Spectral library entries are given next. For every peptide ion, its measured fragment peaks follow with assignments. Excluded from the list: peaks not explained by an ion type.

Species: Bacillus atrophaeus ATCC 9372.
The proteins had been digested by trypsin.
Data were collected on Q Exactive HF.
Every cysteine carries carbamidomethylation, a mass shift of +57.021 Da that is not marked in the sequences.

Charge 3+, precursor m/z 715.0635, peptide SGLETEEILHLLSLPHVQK
    258.144:815 <b3+>
    275.171:164 <y2+>
    359.192:132 <a4+>
    374.239:198 <y3+>
    387.187:172 <b4+>
    586.351:249 <y10++>
    608.350:999 <y5+>
    721.431:142 <y6+>
    763.955:177 <y13++>
    808.474:520 <y7+>
    879.001:677 <y15++>
    921.555:550 <y8+>
    934.520:408 <y16-H2O++>
    943.529:493 <y16++>
    1034.633:448 <y9+>
    1171.692:417 <y10+>
Chance of being right: 0.99

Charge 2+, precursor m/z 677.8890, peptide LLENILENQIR
    102.055:100 <imm E>
    175.119:183 <y1+>
    199.180:662 <a2+>
    200.139:68 <int(NI-CO)>
    215.138:47 <int(LE-CO)>
    226.080:61 <int(EN-H2O)>
    227.175:380 <b2+>
    228.134:55 <int(NI)>
    243.134:67 <int(LE)>
    244.092:110 <int(EN)>
    288.202:98 <y2+>
    339.167:71 <int(LEN-H2O)>
    356.216:88 <b3+>
    357.174:92 <int(LEN)>
    416.258:57 <y3+>
    453.233:76 <b4-NH3+>
    470.264:177 <b4+>
    530.303:270 <y4+>
    555.348:63 <a5+>
    566.318:58 <b5-NH3+>
    583.341:103 <b5+>
    659.344:539 <y5+>
    772.430:999 <y6+>
    885.514:230 <y7+>
    922.496:178 <b8-NH3+>
    999.562:346 <y8+>
    1110.576:63 <y9-H2O+>
    1111.572:88 <y9-NH3+>
    1128.602:447 <y9+>
Chance of being right: 0.99

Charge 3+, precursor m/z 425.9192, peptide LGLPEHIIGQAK
    110.071:429 <imm H>
    129.102:436 <y1-H2O+>
    130.086:311 <y1-NH3+>
    143.118:457 <a2+>
    147.113:306 <y1+>
    171.113:300 <b2+>
    364.161:284 <int(PEH)>
    383.731:769 <y7++>
    403.231:414 <y4+>
    496.780:999 <y9++>
    516.314:663 <y5+>
    629.394:339 <y6+>
    766.458:293 <y7+>
Chance of being right: 0.99

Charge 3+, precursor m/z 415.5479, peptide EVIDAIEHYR
    86.097:999 <imm L/I>
    102.055:24 <a1+>
    110.071:25 <imm H>
    136.075:28 <imm Y>
    159.077:59 <int(DA-CO)>
    175.118:84 <y1+>
    185.164:73 <int(VI-CO)>
    187.071:47 <int(DA)>
    201.123:176 <a2+>
    211.107:41 <b2-H2O+>
    213.159:24 <int(VI)>
    229.118:107 <b2+>
    238.122:32 <y3++>
    300.155:38 <int(IDA)>
    338.179:62 <y2+>
    359.186:102 <y5++>
    443.209:26 <y7-H2O++>
    443.711:32 <y7-NH3++>
    452.218:204 <y7++>
    475.241:145 <y3+>
    604.284:287 <y4+>
    717.366:84 <y5+>
    788.398:63 <y6+>
    903.423:75 <y7+>
Chance of being right: 0.99